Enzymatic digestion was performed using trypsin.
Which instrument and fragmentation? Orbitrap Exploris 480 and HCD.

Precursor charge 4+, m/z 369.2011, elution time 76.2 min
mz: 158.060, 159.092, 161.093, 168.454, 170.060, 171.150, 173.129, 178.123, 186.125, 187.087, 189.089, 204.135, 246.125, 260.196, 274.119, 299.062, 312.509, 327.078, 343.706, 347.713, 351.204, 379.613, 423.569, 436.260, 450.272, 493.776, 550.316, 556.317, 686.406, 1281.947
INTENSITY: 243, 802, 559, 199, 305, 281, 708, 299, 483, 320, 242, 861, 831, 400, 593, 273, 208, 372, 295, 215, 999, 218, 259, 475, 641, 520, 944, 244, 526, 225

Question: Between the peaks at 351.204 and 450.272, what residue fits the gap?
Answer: The step is 99.068; valine (V) has residue mass 99.068 and matches it.

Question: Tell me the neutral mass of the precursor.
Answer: (m/z − 1.00728) × 4 = 1472.775 Da.

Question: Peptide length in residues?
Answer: Number of residues: 13.

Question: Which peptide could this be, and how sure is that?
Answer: TSWLDGKHVVFGK
Conf.: 0.99

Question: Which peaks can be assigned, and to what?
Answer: y2 204.135, y3 351.204, y4 450.272, y6 686.406, y6++ 343.706, y8++ 436.260, y9++ 493.776, y10++ 550.316, b2 189.089, y2-H2O 186.125, a2 161.093, int SW-CO 246.125, int SW 274.119, immonium W 159.092

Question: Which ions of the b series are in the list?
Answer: b2.

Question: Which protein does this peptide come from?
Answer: Peptidyl-prolyl cis-trans isomerase B (Ppib, P24369), residues 159 to 171.